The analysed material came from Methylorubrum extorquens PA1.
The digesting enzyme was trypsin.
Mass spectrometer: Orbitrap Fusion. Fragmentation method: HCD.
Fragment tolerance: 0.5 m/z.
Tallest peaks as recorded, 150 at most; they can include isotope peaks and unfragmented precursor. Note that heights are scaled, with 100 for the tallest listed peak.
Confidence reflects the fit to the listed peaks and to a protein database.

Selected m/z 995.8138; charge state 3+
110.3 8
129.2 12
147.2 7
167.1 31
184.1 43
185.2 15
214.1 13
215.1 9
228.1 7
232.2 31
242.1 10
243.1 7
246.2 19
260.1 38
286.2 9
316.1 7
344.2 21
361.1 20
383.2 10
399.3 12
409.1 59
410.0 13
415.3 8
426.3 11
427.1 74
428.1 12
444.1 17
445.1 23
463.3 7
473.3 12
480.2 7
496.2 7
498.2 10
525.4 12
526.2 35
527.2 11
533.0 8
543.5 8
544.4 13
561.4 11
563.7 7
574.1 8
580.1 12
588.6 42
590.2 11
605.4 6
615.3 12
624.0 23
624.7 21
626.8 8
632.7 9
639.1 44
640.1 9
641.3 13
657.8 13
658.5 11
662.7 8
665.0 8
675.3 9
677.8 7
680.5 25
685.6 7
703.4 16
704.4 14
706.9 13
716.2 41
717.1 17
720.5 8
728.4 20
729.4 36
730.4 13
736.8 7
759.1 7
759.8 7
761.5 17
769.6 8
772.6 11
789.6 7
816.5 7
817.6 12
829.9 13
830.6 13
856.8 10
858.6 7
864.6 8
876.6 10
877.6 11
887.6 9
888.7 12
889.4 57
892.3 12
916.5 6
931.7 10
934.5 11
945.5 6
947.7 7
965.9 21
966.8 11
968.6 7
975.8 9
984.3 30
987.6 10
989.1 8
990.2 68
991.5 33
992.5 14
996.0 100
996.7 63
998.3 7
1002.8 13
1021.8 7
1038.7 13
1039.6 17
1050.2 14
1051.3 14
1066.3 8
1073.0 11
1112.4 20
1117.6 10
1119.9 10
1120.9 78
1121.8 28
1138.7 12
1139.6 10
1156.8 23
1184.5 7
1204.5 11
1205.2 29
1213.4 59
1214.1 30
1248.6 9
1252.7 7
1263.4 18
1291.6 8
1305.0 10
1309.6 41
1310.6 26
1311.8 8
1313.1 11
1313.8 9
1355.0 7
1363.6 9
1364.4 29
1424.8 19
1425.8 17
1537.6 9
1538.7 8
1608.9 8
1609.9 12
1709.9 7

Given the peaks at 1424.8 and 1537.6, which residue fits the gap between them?
The peaks are 112.8 apart, matching leucine or isoleucine (L/I) with residue mass 113.1.

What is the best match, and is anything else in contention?
QMTTVNAPNVHALAIDGNFDDC[Carbamidomethyl]QNIVK
Est. probability: 0.99
Alternatives: nothing close

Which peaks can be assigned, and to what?
110.3,Imm-H
147.2,y1
232.2,a2
246.2,y2
260.1,b2
344.2,b3-NH3
361.1,b3
473.3,y4
561.4,b5
675.3,b6
680.5,b13-H2O²⁺
716.2,b14-H2O²⁺
728.4,b7-H2O
761.5,y6
769.6,y13²⁺
876.6,y7
990.2,precursor-H2O³⁺
991.5,y8
992.5,y8 M+1
998.3,b19²⁺
1120.9,y20²⁺
1138.7,y9
1139.6,y9 M+1
1213.4,y22²⁺
1252.7,y10
1291.6,y11-H2O
1309.6,y11
1310.6,y11 M+1
1313.1,y24²⁺
1424.8,y12
1425.8,y12 M+1
1537.6,y13
1538.7,y13 M+1
1608.9,y14

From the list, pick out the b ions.
b2, b3, b5, b6 and b19.